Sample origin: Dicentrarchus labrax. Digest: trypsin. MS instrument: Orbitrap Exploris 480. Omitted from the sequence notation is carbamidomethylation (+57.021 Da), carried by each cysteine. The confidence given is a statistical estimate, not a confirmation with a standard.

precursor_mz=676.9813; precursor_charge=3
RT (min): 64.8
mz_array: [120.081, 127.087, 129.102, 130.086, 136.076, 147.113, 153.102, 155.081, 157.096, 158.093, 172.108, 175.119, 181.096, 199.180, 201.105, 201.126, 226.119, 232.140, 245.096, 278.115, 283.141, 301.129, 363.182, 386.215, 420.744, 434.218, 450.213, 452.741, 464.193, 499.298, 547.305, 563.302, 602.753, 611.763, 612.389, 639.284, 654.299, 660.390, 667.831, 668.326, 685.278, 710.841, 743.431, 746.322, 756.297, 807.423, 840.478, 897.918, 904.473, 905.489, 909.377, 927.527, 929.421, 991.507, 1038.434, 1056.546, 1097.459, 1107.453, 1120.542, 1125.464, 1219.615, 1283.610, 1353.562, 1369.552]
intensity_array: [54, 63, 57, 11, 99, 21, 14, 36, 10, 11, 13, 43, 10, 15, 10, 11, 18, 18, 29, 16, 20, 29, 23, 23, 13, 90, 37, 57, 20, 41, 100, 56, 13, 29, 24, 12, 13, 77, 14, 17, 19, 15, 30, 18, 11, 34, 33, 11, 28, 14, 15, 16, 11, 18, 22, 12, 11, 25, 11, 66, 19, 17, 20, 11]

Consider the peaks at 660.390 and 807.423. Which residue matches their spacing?
The gap equals 147.033 and corresponds to methionine (M) with oxidation, which has a residue mass of 147.035.

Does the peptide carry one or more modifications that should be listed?
Yes, this peptide has oxidation on M11.

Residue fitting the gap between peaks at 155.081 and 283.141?
It works out to 128.060, which fits glutamine (Q) (residue mass 128.059).

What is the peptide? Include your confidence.
GPQYYHYESPM[Oxidation]ILAMGR, 0.99

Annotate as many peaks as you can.
a2: 127.09
imm Y: 136.08
b2: 155.08
y1-NH3: 158.09
y1: 175.12
int(PQ): 226.12
y2: 232.14
int(PM[Oxidation]): 245.10
b3: 283.14
int(YH): 301.13
y3: 363.18
y8-CH4SO++: 420.74
y4: 434.22
y8++: 452.74
int(YYH): 464.19
y5: 547.31
b10-H2O++: 602.75
b10++: 611.76
y6: 660.39
b11++: 685.28
y12++: 710.84
b6: 746.32
y7: 807.42
y8-CH4SO: 840.48
y8: 904.47
y15-NH3++: 929.42
y9: 991.51
b8: 1038.43
y10-CH4SO: 1056.55
b9-H2O: 1107.45
y10: 1120.54
b9: 1125.46
y11-CH4SO: 1219.62
y11: 1283.61
b11: 1369.55

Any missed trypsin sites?
Zero.

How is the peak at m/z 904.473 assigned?
Ion: y8. m/z: 904.473. Corresponds to the last 8 residues (PMILAMGR), charge 1+.